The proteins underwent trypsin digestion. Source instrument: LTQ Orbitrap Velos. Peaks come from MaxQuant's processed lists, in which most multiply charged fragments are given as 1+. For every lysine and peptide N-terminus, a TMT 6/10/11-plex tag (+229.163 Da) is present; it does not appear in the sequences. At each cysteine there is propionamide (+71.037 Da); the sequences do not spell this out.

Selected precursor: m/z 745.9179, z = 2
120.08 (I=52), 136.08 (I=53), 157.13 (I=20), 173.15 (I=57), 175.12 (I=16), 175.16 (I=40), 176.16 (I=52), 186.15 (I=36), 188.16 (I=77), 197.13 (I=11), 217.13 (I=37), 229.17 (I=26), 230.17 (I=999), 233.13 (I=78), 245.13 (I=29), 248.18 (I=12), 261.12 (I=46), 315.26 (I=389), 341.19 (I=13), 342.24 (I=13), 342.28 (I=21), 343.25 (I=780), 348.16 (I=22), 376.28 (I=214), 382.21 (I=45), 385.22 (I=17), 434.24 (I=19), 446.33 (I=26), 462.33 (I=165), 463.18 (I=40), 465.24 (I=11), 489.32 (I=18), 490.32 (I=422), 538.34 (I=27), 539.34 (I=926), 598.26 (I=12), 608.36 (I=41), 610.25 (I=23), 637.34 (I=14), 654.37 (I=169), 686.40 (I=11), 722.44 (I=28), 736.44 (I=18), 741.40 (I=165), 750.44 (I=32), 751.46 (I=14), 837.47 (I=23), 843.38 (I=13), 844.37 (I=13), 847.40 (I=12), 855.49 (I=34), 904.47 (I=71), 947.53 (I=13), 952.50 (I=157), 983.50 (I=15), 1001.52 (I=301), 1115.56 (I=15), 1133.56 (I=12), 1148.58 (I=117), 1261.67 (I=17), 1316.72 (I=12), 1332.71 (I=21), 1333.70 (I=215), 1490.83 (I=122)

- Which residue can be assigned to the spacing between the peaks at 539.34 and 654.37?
  gap=115.03; residue=asparagine (N) with deamidation; residue mass=115.03

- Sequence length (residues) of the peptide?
  It has 8 residues.

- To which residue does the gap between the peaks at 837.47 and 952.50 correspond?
  The spacing comes out at 115.03. That corresponds to asparagine (N) with deamidation, residue mass 115.03.

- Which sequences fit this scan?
    LFPYSN[Deamidated]YK [99%]

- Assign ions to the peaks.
  m/z 120.08: imm(F)
m/z 136.08: imm(Y)
m/z 217.13: int FP-CO
m/z 230.17: intact tag
m/z 233.13: int PY-CO
m/z 245.13: int FP
m/z 261.12: int PY
m/z 315.26: a1
m/z 343.25: b1
m/z 348.16: int PYS
m/z 376.28: y1
m/z 462.33: a2
m/z 463.18: int PYSN[Deamidated]
m/z 490.32: b2
m/z 539.34: y2
m/z 637.34: y3-NH3
m/z 654.37: y3
m/z 722.44: a4
m/z 741.40: y4
m/z 750.44: b4
m/z 837.47: b5
m/z 904.47: y5
m/z 952.50: b6
m/z 983.50: y6-H2O
m/z 1001.52: y6
m/z 1115.56: b7
m/z 1148.58: y7
m/z 1490.83: p

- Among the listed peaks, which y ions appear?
  y1, y2, y3, y4, y5, y6 and y7.

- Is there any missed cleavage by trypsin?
  No site was missed.